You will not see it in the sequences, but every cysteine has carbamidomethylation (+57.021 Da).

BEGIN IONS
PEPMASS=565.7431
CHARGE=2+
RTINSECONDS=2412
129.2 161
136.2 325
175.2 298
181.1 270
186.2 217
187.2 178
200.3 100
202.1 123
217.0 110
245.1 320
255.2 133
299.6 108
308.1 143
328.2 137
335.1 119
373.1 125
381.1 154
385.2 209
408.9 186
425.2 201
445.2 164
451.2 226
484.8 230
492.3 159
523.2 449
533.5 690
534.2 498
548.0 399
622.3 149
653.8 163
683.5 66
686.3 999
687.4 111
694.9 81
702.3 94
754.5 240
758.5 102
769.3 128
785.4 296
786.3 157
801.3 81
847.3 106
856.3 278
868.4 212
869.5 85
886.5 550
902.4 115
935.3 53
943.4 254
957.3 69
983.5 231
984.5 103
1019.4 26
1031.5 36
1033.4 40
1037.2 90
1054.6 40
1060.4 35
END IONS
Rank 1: M(ox)PTVYGMCR
Probability correct: 99%
Modified residues: oxidation on M1
Elemental formula: C46H75N13O14S3
Error: -0.2 ppm
Share of listed intensity explained: 42%
Backbone bonds with an ion: 7 of 8
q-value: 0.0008
From protein: Apolipoprotein Bb, tandem duplicate 1 isoform X1 (apobb.1, A0A8M2B7H0)
Precursor neutral mass: 1129.472 Da
Stretches of unproven order: G6-M7
Marked peaks: [(136.2, "Y immonium"), (175.2, "y1"), (217.0, "a2"), (245.1, "b2"), (328.2, "b3-H2O"), (335.1, "y2"), (445.2, "b4"), (492.3, "y8^2"), (523.2, "y4"), (686.3, "y5"), (687.4, "y5 isotope"), (785.4, "y6"), (786.3, "y6 isotope"), (868.4, "y7-H2O"), (869.5, "y7-H2O isotope"), (886.5, "y7"), (983.5, "y8"), (984.5, "y8 isotope")]

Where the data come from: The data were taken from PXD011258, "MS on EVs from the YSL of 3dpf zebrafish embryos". Origin (species): Danio rerio. The proteins had been digested by trypsin. Instrument: LTQ Orbitrap; fragmentation: HCD. Expect fragment mass errors of up to 0.5 m/z.